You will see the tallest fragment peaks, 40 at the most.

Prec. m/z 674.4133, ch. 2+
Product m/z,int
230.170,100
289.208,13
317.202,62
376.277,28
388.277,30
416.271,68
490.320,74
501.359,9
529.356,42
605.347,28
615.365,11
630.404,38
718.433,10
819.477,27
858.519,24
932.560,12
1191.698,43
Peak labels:
ion	m/z
intact tag	230.17
y3	490.32
b2	416.27
b1	317.20
b3	529.36
b4	630.40
a2	388.28
y4	605.35
y1	376.28
y6	819.48
b6	858.52
a1	289.21
y7	932.56
y5	718.43
a3	501.36
Sequence: [TMT6plex]-SVITLDGGK[TMT6plex]
Match confidence: 0.99
Mods: a TMT 6/10/11-plex tag on the N-terminus and a TMT 6/10/11-plex tag on K9
Formula: C54[13C]8H108N12[15N]2O18
Calculated monoisotopic mass: 1346.8175 Da
Mass error: -4.1 ppm
Bonds covered: 7 of 8
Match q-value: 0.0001

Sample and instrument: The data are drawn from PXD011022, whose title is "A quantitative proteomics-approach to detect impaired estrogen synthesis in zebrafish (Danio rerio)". The sample under study is from Danio rerio. The peptides come from proteins digested with trypsin. Tandem mass spectra were obtained on Q Exactive.